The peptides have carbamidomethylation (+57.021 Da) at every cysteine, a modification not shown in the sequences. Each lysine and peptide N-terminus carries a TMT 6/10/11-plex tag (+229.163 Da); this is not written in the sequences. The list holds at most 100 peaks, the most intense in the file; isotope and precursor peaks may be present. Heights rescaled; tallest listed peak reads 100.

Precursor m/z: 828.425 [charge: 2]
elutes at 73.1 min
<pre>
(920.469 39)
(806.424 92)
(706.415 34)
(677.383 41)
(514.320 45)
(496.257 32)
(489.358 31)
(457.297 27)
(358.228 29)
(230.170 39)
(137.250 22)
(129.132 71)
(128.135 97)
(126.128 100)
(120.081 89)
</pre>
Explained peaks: 126.128 tag reporter; 128.135 tag reporter; 806.424 b5; 120.081 imm. F; 129.132 tag reporter; 514.320 b3; 677.383 b4; 230.170 cleaved tag; 920.469 b6; 358.228 b1; 457.297 b2
Leading candidate: QVGYENAGTVEFL (0.99)
Chemical formula: C72[13C]4H115N16[15N]O24
Calculated mass: 1654.8405 Da
Share of listed intensity explained: 85%
Backbone bonds with an ion: 6 of 12
Cleavage: one end was not made by the enzyme
Order not fixed by the main ion series: A7-L13

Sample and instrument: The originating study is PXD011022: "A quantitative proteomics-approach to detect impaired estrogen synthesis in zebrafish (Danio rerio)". Organism: Danio rerio. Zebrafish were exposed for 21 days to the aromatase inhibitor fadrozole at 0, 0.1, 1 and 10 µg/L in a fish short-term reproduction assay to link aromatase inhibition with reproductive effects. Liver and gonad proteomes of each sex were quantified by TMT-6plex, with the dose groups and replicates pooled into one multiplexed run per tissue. Sample conditions: material: liver; time: 21 days exposure. Peptides were generated by digestion with trypsin. The instrument in this experiment was Q Exactive.